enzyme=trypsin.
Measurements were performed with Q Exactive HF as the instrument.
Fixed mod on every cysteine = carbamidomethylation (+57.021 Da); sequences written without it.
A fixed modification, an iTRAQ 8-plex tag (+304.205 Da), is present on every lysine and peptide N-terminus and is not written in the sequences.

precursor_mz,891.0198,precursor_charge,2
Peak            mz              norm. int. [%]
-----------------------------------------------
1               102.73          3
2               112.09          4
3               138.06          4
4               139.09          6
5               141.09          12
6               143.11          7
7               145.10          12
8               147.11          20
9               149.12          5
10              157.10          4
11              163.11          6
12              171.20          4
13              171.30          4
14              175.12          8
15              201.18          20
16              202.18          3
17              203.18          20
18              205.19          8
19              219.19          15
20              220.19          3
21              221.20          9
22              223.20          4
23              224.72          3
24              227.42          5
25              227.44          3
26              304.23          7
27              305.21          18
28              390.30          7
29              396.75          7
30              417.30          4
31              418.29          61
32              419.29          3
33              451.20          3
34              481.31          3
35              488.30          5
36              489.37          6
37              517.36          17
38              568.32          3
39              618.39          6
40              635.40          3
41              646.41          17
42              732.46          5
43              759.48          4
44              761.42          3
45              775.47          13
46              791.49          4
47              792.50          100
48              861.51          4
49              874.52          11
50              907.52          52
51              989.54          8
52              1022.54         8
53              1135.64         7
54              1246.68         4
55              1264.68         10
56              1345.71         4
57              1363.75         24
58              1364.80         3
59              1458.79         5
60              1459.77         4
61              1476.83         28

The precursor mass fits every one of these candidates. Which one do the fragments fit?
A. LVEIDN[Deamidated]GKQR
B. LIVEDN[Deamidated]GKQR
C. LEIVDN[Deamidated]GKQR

Answer: A, LVEIDN[Deamidated]GKQR. Tally of matched b and y ions: 14 for A, 9 for B and 9 for C.

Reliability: 99%
Peak annotations: imm. R-NH3 (112.09); y1 (175.12); a1 (390.30); b1 (418.29); a2 (489.37); b2 (517.36); y7(2+) (568.32); b3 (646.41); b4 (759.48); y4-NH3 (775.47); y4 (792.50); b5 (874.52); y5 (907.52); b6 (989.54); y6 (1022.54); y7 (1135.64); y8-H2O (1246.68); y8 (1264.68); y9 (1363.75)